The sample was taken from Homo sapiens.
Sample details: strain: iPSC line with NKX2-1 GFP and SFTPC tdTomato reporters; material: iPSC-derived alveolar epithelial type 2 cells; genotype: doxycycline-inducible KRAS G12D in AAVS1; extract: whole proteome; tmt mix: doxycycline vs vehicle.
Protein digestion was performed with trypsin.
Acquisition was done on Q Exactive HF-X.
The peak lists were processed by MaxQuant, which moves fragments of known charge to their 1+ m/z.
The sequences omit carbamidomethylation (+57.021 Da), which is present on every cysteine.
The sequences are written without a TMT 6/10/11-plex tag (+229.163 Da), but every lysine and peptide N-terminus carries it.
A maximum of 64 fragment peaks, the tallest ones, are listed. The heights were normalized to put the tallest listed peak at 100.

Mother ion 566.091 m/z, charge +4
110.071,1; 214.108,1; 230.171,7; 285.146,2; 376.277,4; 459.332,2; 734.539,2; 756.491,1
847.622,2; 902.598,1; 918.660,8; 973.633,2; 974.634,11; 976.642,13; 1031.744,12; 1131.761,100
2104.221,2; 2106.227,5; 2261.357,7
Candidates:
  QISSLRDEVEAKAK	0.60
Observed mass: 2260.335 Da
Identified fragments:
110.071,1 = ?; 214.108,1 = ?; 230.171,7 = intact tag; 285.146,2 = ?; 376.277,4 = y1; 459.332,2 = ?; 734.539,2 = ?; 756.491,1 = ?
847.622,2 = ?; 902.598,1 = ?; 918.660,8 = ?; 973.633,2 = ?; 974.634,11 = ?; 976.642,13 = ?; 1031.744,12 = ?; 1131.761,100 = ?
2104.221,2 = ?; 2106.227,5 = ?; 2261.357,7 = prec